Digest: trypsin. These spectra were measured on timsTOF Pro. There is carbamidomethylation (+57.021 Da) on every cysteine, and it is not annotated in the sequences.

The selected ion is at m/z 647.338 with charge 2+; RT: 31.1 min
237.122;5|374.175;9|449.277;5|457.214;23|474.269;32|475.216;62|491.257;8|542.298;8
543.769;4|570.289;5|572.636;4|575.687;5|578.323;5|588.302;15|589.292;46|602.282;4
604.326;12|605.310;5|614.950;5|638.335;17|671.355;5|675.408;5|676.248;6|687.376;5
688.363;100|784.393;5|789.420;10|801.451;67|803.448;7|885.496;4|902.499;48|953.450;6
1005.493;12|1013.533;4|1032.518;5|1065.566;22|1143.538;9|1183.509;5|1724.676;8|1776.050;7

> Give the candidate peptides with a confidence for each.
EVYTIVDPTTR - 99%

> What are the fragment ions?
| m/z | ion |
|---|---|
| 374.175 | b3-H2O |
| 474.269 | y4 |
| 475.216 | b4-H2O |
| 588.302 | b5-H2O |
| 589.292 | y5 |
| 638.335 | precursor-H2O²⁺ |
| 687.376 | b6-H2O |
| 688.363 | y6 |
| 801.451 | y7 |
| 902.499 | y8 |
| 1065.566 | y9 |